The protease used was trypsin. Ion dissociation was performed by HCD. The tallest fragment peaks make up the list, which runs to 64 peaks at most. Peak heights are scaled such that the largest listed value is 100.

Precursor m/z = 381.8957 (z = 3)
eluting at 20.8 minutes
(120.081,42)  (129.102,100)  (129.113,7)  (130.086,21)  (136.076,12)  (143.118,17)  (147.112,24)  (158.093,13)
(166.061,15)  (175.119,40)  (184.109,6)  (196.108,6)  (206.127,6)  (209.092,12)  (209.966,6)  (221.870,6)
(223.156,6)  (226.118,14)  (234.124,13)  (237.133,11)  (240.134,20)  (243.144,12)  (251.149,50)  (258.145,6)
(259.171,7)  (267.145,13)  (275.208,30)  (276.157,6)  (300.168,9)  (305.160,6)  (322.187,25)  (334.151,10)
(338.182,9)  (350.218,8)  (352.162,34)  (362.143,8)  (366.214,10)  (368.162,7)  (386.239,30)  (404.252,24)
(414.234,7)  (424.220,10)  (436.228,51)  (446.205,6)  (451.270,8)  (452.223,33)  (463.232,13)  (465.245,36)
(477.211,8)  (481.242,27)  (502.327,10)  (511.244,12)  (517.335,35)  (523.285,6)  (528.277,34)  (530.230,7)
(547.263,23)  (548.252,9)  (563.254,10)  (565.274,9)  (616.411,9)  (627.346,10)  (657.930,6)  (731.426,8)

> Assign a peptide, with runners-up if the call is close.
NKGLDVLEKK
Confidence: almost certain, 99%

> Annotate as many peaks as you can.
y1-H2O	129.10
y1-NH3	130.09
y1	147.11
b2-NH3	226.12
b2	243.14
y4++	259.17
y2	275.21
b3	300.17
y6++	366.21
y3-H2O	386.24
y3	404.25
int(KGLD)	414.23
y8++	451.27
b5-NH3	511.24
y4	517.34
b5	528.28
y5	616.41
b6	627.35
y6	731.43

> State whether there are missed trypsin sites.
Yes: after K2 and K9 (2 in all).

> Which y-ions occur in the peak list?
y1, y2, y3, y4, y5, y6 and y8.

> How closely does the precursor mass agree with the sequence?
The m/z calculates to 381.8959, so the error is -0.6 ppm.